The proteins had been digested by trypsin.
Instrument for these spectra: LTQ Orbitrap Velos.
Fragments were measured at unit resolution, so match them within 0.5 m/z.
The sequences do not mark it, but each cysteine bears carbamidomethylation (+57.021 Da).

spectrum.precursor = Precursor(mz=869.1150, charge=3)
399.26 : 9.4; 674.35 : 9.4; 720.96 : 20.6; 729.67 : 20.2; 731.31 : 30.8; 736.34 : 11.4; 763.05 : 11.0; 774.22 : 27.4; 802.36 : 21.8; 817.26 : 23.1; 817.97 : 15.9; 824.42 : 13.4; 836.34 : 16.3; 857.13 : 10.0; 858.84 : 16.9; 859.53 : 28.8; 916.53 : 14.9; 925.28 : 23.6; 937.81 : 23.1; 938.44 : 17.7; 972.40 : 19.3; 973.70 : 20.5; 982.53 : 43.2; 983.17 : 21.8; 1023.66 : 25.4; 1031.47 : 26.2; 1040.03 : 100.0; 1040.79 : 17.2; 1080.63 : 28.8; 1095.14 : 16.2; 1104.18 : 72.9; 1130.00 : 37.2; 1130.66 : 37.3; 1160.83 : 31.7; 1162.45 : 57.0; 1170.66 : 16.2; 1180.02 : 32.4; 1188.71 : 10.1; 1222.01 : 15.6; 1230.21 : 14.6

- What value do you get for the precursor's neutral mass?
  2604.323 Da; that is (m/z − 1.00728) times 3.

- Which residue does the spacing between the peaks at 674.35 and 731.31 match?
  Peak-to-peak difference 56.96; matches glycine (G), residue mass 57.02.

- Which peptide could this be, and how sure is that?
  VGELKDDDFERISELGAGNGGVVTK, 0.99

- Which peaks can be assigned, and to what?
  b4 399.26, y7 674.35, y15++ 729.67, y8 731.31, y22+++ 774.22, y9 802.36, b14++ or y23+++ 817.26, y24+++ 836.34, y10 859.53, y18++ 925.28, b17++ 937.81, y11 972.40, y19++ 982.53, b19++ 1023.66, y20++ 1040.03, b21++ 1080.63, y21-H2O++ 1095.14, y21++ 1104.18, b22++ 1130.00, y22++ 1160.83, b23++ 1180.02, y13 1188.71, b24++ 1230.21

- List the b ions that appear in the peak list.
  b4, b17, b19, b21, b22, b23 and b24.

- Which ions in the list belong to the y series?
  y7, y8, y9, y10, y11, y13, y15, y18, y19, y20, y21, y22 and y24.

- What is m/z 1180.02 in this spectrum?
  The signal at m/z 1180.02 is annotated b23++: the first 23 residues (VGELKDDDFERISELGAGNGGVV), charge 2+.

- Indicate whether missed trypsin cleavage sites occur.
  The chain stayed uncut after K5 and R11, which makes 2.